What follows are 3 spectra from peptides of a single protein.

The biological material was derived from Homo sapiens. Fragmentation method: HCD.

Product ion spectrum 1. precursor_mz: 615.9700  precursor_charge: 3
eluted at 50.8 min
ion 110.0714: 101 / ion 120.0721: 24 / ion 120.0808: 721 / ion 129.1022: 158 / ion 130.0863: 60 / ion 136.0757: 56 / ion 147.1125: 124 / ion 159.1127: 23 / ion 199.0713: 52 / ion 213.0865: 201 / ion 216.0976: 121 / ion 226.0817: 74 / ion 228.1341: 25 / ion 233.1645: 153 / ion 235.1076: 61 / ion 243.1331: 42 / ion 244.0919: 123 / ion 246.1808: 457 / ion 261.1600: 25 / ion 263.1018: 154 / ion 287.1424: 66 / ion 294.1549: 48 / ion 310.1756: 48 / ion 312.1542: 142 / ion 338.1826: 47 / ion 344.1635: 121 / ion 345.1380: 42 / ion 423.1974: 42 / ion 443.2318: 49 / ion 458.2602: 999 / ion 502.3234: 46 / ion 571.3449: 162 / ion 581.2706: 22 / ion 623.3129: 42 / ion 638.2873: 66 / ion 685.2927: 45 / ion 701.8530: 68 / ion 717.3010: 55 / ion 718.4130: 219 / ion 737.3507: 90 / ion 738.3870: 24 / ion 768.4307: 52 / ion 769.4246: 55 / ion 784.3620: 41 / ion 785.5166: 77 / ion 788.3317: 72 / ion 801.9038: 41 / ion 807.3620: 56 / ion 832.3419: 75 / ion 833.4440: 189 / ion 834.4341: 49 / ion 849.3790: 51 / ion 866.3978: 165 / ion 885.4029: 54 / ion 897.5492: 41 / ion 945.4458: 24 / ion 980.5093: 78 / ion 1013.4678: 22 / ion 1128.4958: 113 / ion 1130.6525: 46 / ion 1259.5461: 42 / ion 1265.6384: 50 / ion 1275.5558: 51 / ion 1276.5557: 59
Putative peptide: NETVHGVEFDFIPDVK
Certainty: near certain, 99%
Could also be: n/a
Peak assignments:
ion 110.0714: 101 immonium H / ion 120.0721: 24 unknown / ion 120.0808: 721 immonium F / ion 129.1022: 158 y1-H2O / ion 130.0863: 60 y1-NH3 / ion 136.0757: 56 unknown / ion 147.1125: 124 y1 / ion 159.1127: 23 unknown / ion 199.0713: 52 unknown / ion 213.0865: 201 int. PD / ion 216.0976: 121 a2 / ion 226.0817: 74 b2-H2O / ion 228.1341: 25 unknown / ion 233.1645: 153 int. FI-CO / ion 235.1076: 61 int. FD-CO / ion 243.1331: 42 unknown / ion 244.0919: 123 b2 / ion 246.1808: 457 y2 / ion 261.1600: 25 int. FI / ion 263.1018: 154 int. FD / ion 287.1424: 66 unknown / ion 294.1549: 48 int. VHG / ion 310.1756: 48 unknown / ion 312.1542: 142 int. PDV / ion 338.1826: 47 int. TVH / ion 344.1635: 121 unknown / ion 345.1380: 42 b3 / ion 423.1974: 42 int. HGVE / ion 443.2318: 49 unknown / ion 458.2602: 999 y4 / ion 502.3234: 46 unknown / ion 571.3449: 162 y5 / ion 581.2706: 22 b5 / ion 623.3129: 42 unknown / ion 638.2873: 66 b6 / ion 685.2927: 45 unknown / ion 701.8530: 68 y12^2 / ion 717.3010: 55 unknown / ion 718.4130: 219 y6 / ion 737.3507: 90 b7 / ion 738.3870: 24 unknown / ion 768.4307: 52 unknown / ion 769.4246: 55 unknown / ion 784.3620: 41 unknown / ion 785.5166: 77 unknown / ion 788.3317: 72 unknown / ion 801.9038: 41 y14^2 / ion 807.3620: 56 unknown / ion 832.3419: 75 unknown / ion 833.4440: 189 y7 / ion 834.4341: 49 unknown / ion 849.3790: 51 b8-NH3 / ion 866.3978: 165 b8 / ion 885.4029: 54 unknown / ion 897.5492: 41 unknown / ion 945.4458: 24 unknown / ion 980.5093: 78 y8 / ion 1013.4678: 22 b9 / ion 1128.4958: 113 b10 / ion 1130.6525: 46 unknown / ion 1259.5461: 42 unknown / ion 1265.6384: 50 y11 / ion 1275.5558: 51 b11 / ion 1276.5557: 59 b11 13C

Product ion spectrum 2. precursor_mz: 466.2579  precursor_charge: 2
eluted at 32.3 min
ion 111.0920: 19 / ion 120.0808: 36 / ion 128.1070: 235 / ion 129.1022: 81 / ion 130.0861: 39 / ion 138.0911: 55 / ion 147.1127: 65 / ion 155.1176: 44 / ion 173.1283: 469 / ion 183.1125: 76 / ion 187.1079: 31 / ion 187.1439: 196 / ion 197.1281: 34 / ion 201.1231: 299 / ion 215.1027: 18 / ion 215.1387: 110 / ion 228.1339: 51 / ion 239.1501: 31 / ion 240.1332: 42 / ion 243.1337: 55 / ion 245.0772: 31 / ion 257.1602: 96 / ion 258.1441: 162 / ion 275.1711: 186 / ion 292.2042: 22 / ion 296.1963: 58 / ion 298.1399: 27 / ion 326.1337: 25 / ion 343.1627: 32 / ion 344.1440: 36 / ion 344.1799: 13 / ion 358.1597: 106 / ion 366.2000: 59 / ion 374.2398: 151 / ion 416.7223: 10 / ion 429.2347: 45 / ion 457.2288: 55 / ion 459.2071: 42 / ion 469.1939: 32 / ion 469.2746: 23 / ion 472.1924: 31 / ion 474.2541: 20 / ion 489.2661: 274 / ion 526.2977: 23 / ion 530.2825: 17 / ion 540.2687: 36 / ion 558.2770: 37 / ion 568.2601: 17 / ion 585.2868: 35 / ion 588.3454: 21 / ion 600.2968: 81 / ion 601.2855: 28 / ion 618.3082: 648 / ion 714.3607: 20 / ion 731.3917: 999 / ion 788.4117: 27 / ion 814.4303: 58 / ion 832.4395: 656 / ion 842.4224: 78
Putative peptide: VTIEDVQK
Certainty: near certain, 99%
Could also be: n/a
Peak assignments:
ion 111.0920: 19 unknown / ion 120.0808: 36 unknown / ion 128.1070: 235 unknown / ion 129.1022: 81 y1-H2O / ion 130.0861: 39 y1-NH3 / ion 138.0911: 55 unknown / ion 147.1127: 65 y1 / ion 155.1176: 44 unknown / ion 173.1283: 469 a2 / ion 183.1125: 76 b2-H2O / ion 187.1079: 31 int. DV-CO / ion 187.1439: 196 int. TI-CO / ion 197.1281: 34 int. TI-H2O / ion 201.1231: 299 b2 / ion 215.1027: 18 int. DV / ion 215.1387: 110 int. TI / ion 228.1339: 51 int. VQ / ion 239.1501: 31 unknown / ion 240.1332: 42 unknown / ion 243.1337: 55 int. IE / ion 245.0772: 31 int. ED / ion 257.1602: 96 y2-H2O / ion 258.1441: 162 y2-NH3 / ion 275.1711: 186 y2 / ion 292.2042: 22 unknown / ion 296.1963: 58 b3-H2O / ion 298.1399: 27 unknown / ion 326.1337: 25 int. EDV-H2O / ion 343.1627: 32 int. DVQ / ion 344.1440: 36 int. EDV / ion 344.1799: 13 int. TIE / ion 358.1597: 106 int. IED / ion 366.2000: 59 y6^2 / ion 374.2398: 151 y3 / ion 416.7223: 10 y7^2 / ion 429.2347: 45 unknown / ion 457.2288: 55 int. IEDV / ion 459.2071: 42 int. TIED / ion 469.1939: 32 unknown / ion 469.2746: 23 unknown / ion 472.1924: 31 unknown / ion 474.2541: 20 unknown / ion 489.2661: 274 y4 / ion 526.2977: 23 unknown / ion 530.2825: 17 a5 / ion 540.2687: 36 b5-H2O / ion 558.2770: 37 b5 / ion 568.2601: 17 unknown / ion 585.2868: 35 unknown / ion 588.3454: 21 unknown / ion 600.2968: 81 y5-H2O / ion 601.2855: 28 y5-NH3 / ion 618.3082: 648 y5 / ion 714.3607: 20 y6-NH3 / ion 731.3917: 999 y6 / ion 788.4117: 27 unknown / ion 814.4303: 58 y7-H2O / ion 832.4395: 656 y7 / ion 842.4224: 78 unknown

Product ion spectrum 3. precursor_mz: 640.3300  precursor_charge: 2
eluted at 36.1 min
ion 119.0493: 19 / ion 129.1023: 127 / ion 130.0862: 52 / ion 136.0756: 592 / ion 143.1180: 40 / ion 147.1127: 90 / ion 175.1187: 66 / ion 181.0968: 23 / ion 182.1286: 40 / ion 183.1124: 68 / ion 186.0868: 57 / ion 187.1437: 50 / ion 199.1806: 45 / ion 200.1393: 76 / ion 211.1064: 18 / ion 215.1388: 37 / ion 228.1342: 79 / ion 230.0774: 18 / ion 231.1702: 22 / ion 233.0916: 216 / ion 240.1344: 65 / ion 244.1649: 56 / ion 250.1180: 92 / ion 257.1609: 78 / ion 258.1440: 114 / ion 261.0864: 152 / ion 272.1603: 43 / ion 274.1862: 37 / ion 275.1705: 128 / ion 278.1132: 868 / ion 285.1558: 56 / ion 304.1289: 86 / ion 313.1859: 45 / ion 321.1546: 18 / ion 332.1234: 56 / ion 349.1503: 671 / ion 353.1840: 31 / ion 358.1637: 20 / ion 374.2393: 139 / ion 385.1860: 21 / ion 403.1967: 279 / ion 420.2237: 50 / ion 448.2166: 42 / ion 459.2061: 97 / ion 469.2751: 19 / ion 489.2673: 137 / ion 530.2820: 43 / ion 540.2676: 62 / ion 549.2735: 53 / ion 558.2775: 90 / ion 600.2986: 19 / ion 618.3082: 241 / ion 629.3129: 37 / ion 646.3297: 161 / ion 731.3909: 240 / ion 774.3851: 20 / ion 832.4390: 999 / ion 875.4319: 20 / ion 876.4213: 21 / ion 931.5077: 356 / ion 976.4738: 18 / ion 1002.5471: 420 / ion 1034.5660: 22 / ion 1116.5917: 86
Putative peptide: YNAVTIEDVQK
Certainty: near certain, 99%
Could also be: n/a
Peak assignments:
ion 119.0493: 19 unknown / ion 129.1023: 127 y1-H2O / ion 130.0862: 52 y1-NH3 / ion 136.0756: 592 immonium Y / ion 143.1180: 40 unknown / ion 147.1127: 90 y1 / ion 175.1187: 66 unknown / ion 181.0968: 23 unknown / ion 182.1286: 40 unknown / ion 183.1124: 68 unknown / ion 186.0868: 57 int. NA / ion 187.1437: 50 int. TI-CO / ion 199.1806: 45 unknown / ion 200.1393: 76 int. VQ-CO / ion 211.1064: 18 unknown / ion 215.1388: 37 int. TI / ion 228.1342: 79 int. VQ / ion 230.0774: 18 unknown / ion 231.1702: 22 unknown / ion 233.0916: 216 unknown / ion 240.1344: 65 unknown / ion 244.1649: 56 unknown / ion 250.1180: 92 a2 / ion 257.1609: 78 y2-H2O / ion 258.1440: 114 y2-NH3 / ion 261.0864: 152 b2-NH3 / ion 272.1603: 43 int. AVT / ion 274.1862: 37 unknown / ion 275.1705: 128 y2 / ion 278.1132: 868 b2 / ion 285.1558: 56 int. NAV / ion 304.1289: 86 unknown / ion 313.1859: 45 unknown / ion 321.1546: 18 a3 / ion 332.1234: 56 b3-NH3 / ion 349.1503: 671 b3 / ion 353.1840: 31 unknown / ion 358.1637: 20 unknown / ion 374.2393: 139 y3 / ion 385.1860: 21 unknown / ion 403.1967: 279 unknown / ion 420.2237: 50 a4 / ion 448.2166: 42 b4 / ion 459.2061: 97 int. TIED / ion 469.2751: 19 unknown / ion 489.2673: 137 y4 / ion 530.2820: 43 unknown / ion 540.2676: 62 unknown / ion 549.2735: 53 unknown / ion 558.2775: 90 unknown / ion 600.2986: 19 y5-H2O / ion 618.3082: 241 y5 / ion 629.3129: 37 unknown / ion 646.3297: 161 unknown / ion 731.3909: 240 y6 / ion 774.3851: 20 unknown / ion 832.4390: 999 y7 / ion 875.4319: 20 unknown / ion 876.4213: 21 unknown / ion 931.5077: 356 y8 / ion 976.4738: 18 unknown / ion 1002.5471: 420 y9 / ion 1034.5660: 22 unknown / ion 1116.5917: 86 y10

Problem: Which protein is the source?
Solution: Phosphoserine aminotransferase (PSAT1, Q9Y617).

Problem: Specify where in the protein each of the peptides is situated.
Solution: NETVHGVEFDFIPDVK (154-169), YNAVTIEDVQK (346-356), VTIEDVQK (349-356).

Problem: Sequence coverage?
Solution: The protein has 370 residues and they cover 27 of them (7%).